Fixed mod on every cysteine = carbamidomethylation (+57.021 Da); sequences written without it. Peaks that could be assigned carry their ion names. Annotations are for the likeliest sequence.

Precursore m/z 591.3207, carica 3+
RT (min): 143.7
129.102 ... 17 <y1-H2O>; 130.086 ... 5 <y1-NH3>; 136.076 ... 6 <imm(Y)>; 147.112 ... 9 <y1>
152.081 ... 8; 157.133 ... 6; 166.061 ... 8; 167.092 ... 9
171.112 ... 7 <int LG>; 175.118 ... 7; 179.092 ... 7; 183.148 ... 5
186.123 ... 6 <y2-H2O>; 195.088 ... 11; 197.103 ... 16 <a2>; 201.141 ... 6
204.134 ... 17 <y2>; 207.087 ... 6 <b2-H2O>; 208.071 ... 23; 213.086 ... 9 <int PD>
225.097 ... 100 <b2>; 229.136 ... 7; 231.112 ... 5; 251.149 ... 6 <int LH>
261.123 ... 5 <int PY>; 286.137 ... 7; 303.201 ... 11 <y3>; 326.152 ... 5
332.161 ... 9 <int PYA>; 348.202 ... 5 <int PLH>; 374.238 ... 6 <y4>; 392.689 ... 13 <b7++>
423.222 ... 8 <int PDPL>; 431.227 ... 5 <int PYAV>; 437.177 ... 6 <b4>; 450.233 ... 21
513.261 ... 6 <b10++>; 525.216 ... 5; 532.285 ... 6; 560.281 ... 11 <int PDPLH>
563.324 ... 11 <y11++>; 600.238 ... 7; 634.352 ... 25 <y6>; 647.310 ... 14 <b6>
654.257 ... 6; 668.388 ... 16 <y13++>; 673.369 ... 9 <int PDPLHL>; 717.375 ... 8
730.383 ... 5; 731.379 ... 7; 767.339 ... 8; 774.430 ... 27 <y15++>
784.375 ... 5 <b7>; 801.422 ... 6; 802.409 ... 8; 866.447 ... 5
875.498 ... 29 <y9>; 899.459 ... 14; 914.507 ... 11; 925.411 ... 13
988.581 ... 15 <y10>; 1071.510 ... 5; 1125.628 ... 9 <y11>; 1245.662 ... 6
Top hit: SHPDPLHLGALPYAVGK (prob. 99%)
Modifications: none
Theoretical neutral mass: 1770.9417 Da
Mass error: -0.8 ppm
Bond coverage: 11 of 16
Taxon: Homo sapiens
Measured neutral mass: 1770.940 Da
Order not shown by the fragments: S1-H2, P3-D4, P5-L6, G9-A10, P12-Y13

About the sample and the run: Species sampled: Homo sapiens. Sample conditions: strain: K562; treatment: none (nuclear proteome); extract: nuclear extract, FASP digest; method: label-free, UPS2 spike-in. Fragmentation | HCD.